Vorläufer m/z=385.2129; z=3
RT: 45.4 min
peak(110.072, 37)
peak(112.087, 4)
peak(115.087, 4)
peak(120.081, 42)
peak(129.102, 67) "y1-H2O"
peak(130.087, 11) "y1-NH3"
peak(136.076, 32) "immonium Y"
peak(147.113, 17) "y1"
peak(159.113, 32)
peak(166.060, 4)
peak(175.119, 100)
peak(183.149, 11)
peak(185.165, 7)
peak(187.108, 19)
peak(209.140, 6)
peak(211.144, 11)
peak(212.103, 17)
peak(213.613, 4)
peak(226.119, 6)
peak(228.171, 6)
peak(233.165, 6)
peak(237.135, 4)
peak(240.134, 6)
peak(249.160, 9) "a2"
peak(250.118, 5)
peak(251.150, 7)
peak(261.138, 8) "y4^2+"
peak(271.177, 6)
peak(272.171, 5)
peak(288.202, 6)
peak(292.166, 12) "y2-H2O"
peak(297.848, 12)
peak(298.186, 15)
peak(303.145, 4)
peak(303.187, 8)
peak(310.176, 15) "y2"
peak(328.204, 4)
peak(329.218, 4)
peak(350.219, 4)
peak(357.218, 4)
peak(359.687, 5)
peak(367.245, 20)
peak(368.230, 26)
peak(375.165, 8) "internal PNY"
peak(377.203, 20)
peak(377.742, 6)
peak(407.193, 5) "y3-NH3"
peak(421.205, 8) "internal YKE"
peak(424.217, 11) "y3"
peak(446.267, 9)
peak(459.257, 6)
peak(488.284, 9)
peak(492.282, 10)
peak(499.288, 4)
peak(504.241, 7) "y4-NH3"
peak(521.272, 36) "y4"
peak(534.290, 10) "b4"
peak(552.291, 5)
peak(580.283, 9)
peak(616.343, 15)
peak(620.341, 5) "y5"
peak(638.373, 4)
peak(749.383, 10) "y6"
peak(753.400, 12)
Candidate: LYKEVPNYK
Chance of being right: 99%
Modified residues: none
Molecular formula: C55H84N12O15
Matched intensity: 32%
Backbone bonds with an ion: 6 of 8
Source protein: 40S ribosomal protein S25 (DPMN_079627, A0A9D3YTG2)
Residues: 57-65

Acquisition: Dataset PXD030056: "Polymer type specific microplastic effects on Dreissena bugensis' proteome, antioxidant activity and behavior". The sample is from Dreissena rostriformis bugensis. Sample conditions: material: digestive gland. The peptides come from proteins digested with trypsin. Instrument | Q Exactive HF-X.